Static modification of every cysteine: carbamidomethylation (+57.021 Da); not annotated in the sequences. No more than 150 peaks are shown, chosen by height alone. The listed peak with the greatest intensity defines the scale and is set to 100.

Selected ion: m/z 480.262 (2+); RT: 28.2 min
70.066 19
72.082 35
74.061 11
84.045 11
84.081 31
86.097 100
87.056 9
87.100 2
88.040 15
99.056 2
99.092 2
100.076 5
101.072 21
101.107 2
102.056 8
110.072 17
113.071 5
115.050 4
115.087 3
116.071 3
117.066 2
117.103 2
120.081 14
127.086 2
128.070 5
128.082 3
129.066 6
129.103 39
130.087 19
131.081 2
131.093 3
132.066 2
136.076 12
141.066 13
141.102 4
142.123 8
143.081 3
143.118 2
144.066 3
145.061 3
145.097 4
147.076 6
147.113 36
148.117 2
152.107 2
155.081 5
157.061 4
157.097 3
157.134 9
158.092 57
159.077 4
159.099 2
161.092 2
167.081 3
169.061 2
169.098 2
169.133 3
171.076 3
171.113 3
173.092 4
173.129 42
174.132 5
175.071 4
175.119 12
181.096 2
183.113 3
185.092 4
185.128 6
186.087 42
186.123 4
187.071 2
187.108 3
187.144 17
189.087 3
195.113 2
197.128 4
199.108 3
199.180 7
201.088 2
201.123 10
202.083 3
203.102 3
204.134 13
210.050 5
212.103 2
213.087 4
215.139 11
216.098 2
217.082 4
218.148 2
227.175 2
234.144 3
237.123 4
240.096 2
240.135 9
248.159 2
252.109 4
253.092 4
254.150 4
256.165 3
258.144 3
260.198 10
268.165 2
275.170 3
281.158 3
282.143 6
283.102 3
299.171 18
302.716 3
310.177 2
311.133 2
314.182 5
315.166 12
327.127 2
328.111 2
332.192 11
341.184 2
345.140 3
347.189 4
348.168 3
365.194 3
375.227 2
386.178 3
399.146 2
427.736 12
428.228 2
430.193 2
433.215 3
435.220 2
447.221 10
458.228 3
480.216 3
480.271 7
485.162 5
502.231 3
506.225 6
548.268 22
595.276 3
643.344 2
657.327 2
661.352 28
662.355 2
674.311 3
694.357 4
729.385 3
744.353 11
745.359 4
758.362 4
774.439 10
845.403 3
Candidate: NAIITDQGK
ID confidence: 0.99
Mods: none | Calculated monoisotopic mass: 958.5084 Da | Intensity explained: 49% | Protein match: Saccharopine dehydrogenase (aass-1, U4PFH6) | Residues whose order the peaks leave open: N1-A2
Peak identities: {"86.097": "imm L/I", "158.092": "a2", "186.087": "b2", "129.103": "y1-H2O", "147.113": "y1", "84.081": "imm K-NH3", "661.352": "y6", "548.268": "y5", "101.072": "imm Q", "130.087": "y1-NH3", "299.171": "b3", "88.040": "imm D", "204.134": "y2", "315.166": "y3-NH3", "74.061": "imm T", "332.192": "y3", "84.045": "imm Q-NH3", "774.439": "y7", "447.221": "y4", "87.056": "a1", "282.143": "b3-NH3", "314.182": "y3-H2O", "186.123": "y2-H2O", "345.140": "TDQ internal", "187.108": "y2-NH3", "281.158": "b3-H2O", "458.228": "ITDQ internal", "662.355": "y6 isotope", "169.061": "b2-NH3", "430.193": "y4-NH3", "148.117": "y1 isotope", "87.100": "imm L/I isotope", "101.107": "imm K", "643.344": "y6-H2O", "327.127": "TDQ-H2O internal"}

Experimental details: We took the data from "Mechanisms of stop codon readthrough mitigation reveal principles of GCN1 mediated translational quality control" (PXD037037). The study's record names Caenorhabditis elegans and Homo sapiens. enzyme=trypsin. Setup: Q Exactive HF, HCD.